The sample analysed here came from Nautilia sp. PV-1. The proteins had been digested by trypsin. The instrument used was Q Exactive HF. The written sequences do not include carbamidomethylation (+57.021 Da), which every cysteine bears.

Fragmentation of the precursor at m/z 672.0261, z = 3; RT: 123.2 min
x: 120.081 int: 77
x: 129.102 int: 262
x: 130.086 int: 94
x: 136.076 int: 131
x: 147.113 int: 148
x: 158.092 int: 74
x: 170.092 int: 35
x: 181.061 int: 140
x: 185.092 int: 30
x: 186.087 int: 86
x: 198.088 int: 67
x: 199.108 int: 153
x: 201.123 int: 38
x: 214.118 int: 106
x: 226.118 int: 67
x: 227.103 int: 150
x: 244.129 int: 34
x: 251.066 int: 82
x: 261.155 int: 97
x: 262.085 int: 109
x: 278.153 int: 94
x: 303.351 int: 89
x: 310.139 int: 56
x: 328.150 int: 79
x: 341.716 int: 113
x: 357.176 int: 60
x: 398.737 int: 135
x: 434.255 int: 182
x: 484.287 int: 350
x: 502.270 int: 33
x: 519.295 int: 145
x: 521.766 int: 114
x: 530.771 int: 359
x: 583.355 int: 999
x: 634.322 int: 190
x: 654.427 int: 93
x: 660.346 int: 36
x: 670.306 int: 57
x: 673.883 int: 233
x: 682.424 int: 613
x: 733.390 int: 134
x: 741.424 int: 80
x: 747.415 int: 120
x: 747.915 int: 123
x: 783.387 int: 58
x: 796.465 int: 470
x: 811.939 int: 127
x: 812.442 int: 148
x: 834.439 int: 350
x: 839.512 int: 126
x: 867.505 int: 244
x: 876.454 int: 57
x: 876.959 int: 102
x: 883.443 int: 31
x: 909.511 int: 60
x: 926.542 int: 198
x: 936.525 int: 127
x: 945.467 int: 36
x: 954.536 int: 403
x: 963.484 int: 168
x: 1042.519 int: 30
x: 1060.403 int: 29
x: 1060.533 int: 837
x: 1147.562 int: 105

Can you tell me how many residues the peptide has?
The peptide is 18 residues long.

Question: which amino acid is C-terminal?
Lysine, symbol K.

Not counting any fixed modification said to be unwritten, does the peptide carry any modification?
No modification to report.

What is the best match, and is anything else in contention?
RIVDVVNASPETVDQLMK - 99%

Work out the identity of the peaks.
129.102 y1-18 | 130.086 y1-17 | 147.113 y1 | 158.092 int(NA-28) | 185.092 int(SP) | 186.087 int(NA) | 199.108 int(PE-28) | 201.123 int(TV) | 214.118 int(VN) | 227.103 int(PE) | 278.153 y2 | 310.139 int(PET-18) | 328.150 int(PET) | 341.716 b6^2 | 357.176 int(DQL) | 398.737 b7^2 | 434.255 b8^2 | 484.287 b4 | 502.270 y4-17 | 519.295 y4 | 521.766 y9-18^2 | 530.771 y9^2 | 583.355 b5 | 634.322 y5 | 654.427 a6 | 670.306 int(PETVDQ) | 682.424 b6 | 733.390 y6 | 796.465 b7 | 834.439 y7 | 839.512 a8 | 867.505 b8 | 926.542 a9 | 936.525 b9-18 | 945.467 y8-18 | 954.536 b9 | 963.484 y8 | 1042.519 y9-18 | 1060.533 y9 | 1147.562 y10

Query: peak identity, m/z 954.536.
m/z 954.536 = b9; the first 9 residues (RIVDVVNAS), charge 1+.

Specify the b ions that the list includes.
b4, b5, b6, b7, b8 and b9.

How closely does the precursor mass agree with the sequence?
Theory gives m/z 672.0261; the error is then 0.0 ppm.